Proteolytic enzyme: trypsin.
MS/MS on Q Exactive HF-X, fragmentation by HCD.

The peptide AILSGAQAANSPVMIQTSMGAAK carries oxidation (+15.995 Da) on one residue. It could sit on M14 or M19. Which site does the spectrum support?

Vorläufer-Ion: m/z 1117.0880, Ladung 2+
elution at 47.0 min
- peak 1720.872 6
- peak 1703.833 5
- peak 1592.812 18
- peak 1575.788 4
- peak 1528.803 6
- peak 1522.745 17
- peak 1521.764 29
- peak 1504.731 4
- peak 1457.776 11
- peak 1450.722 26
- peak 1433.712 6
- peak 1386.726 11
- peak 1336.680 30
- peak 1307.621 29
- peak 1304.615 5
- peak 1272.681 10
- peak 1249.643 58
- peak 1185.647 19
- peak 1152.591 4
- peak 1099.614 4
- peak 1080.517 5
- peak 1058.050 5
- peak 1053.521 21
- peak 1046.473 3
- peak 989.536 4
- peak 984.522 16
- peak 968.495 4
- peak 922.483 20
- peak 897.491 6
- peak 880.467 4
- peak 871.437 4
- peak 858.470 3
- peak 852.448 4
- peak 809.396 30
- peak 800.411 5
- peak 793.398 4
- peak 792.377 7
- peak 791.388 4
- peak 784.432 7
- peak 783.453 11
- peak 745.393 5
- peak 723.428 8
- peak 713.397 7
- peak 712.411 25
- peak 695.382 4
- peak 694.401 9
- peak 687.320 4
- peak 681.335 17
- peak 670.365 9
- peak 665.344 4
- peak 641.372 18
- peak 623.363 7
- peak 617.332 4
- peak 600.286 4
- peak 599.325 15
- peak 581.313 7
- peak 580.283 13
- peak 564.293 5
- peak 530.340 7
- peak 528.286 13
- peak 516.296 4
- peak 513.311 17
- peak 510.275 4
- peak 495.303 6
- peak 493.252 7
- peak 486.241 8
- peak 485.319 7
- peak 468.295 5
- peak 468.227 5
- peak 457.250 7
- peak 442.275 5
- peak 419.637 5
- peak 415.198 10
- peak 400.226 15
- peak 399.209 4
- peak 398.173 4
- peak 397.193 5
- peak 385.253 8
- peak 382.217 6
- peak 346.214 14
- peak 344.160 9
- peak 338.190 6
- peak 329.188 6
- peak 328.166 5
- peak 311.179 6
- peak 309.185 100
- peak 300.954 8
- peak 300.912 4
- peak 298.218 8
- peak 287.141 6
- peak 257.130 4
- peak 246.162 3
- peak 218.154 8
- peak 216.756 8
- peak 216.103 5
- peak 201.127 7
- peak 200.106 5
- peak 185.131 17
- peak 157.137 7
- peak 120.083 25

The modified residue is M19: AILSGAQAANSPVMIQTSM[+15.9949]GAAK. M19 fits y7 at 681.335, y8 at 809.396 and y9 at 922.483; the alternative, M14, fails to.

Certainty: firm
Ions assigned: 157.137 a2 | 185.131 b2 | 200.106 internal AQ | 201.127 y2-NH3 | 216.103 internal SGA | 218.154 y2 | 257.130 internal GAQ | 298.218 b3 | 328.166 internal GAQA | 329.188 y4-NH3 | 344.160 internal SGAQ | 346.214 y4 | 385.253 b4 | 442.275 b5 | 485.319 a6 | 493.252 y5 | 495.303 b6-H2O | 513.311 b6 | 580.283 y6 | 617.332 y7-CH4SO | 623.363 b7-H2O | 641.372 b7 | 670.365 internal PVMIQT | 681.335 y7 | 694.401 b8-H2O | 695.382 b8-NH3 | 712.411 b8 | 745.393 y8-CH4SO | 783.453 b9 | 791.388 y8-H2O | 792.377 y8-NH3 | 809.396 y8 | 880.467 b10-NH3 | 897.491 b10 | 922.483 y9 | 984.522 b11 | 1053.521 y10 | 1152.591 y11 | 1185.647 y12-CH4SO | 1249.643 y12 | 1272.681 y13-CH4SO | 1336.680 y13 | 1386.726 y14-CH4SO | 1433.712 y14-NH3 | 1450.722 y14 | 1504.731 y15-NH3 | 1521.764 y15 | 1528.803 y16-CH4SO | 1575.788 y16-NH3 | 1592.812 y16 | 1703.833 y17-NH3 | 1720.872 y17